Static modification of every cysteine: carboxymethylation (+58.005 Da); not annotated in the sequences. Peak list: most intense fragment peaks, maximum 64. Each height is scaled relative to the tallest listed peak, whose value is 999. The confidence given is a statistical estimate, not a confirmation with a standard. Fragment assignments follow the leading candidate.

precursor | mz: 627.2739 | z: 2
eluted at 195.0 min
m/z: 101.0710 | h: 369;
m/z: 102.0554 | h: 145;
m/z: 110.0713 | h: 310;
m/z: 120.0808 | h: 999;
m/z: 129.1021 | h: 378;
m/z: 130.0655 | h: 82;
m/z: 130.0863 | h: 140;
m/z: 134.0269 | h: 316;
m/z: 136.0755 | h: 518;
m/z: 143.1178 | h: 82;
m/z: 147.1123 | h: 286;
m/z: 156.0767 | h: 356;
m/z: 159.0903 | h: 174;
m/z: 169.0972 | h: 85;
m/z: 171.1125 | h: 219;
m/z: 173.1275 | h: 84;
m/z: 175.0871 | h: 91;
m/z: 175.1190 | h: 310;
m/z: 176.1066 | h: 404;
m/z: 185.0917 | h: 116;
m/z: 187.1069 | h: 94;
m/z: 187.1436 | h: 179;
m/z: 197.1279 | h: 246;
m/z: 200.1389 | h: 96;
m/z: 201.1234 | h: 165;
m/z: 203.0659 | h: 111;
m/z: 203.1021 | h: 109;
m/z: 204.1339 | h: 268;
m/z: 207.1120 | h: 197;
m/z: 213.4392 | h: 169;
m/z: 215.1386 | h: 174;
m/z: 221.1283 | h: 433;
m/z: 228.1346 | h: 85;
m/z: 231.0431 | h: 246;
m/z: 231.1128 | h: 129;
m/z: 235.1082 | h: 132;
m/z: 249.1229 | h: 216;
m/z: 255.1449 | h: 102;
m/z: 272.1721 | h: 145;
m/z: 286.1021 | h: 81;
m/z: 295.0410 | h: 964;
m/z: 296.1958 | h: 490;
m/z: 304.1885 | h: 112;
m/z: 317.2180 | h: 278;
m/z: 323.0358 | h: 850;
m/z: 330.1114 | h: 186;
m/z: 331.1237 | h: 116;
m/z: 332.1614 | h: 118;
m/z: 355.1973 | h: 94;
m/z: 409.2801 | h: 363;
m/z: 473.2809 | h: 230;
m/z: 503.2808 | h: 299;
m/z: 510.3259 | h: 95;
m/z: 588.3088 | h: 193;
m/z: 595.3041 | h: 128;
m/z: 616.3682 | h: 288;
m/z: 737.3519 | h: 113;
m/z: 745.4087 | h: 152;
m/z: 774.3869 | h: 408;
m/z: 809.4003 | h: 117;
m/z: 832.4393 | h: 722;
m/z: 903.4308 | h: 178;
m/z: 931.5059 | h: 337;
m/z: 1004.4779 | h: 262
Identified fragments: 102.0554 [Imm-E] | 129.1021 [y1-18] | 130.0863 [y1-17] | 134.0269 [a1] | 147.1123 [y1] | 187.1069 [y2-17] | 204.1339 [y2] | 295.0410 [a2] | 317.2180 [y3] | 323.0358 [b2] | 503.2808 [y5] | 616.3682 [y6] | 745.4087 [y7] | 832.4393 [y8] | 931.5059 [y9]
Best match: CCVSELGELGK, high
Modified residues: only the fixed ones | Molecular formula: C50H84N12O21S2 | Monoisotopic mass: 1252.5315 Da | Precursor mass error: +1.4 ppm | Cleavages seen: 8 of 10 | Precursor neutral mass: 1252.533 Da | Termini: one end was not made by the enzyme | Order taken from the database: G7-E8

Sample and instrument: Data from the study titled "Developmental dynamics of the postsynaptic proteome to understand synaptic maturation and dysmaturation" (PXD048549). Organisms in this study: Callithrix jacchus and Mus musculus. Sample conditions: health: normal; time: adult; extract: postsynaptic density fraction. Proteins were digested with trypsin. The measurements used Q Exactive HF-X as the mass spectrometer and HCD for fragmentation.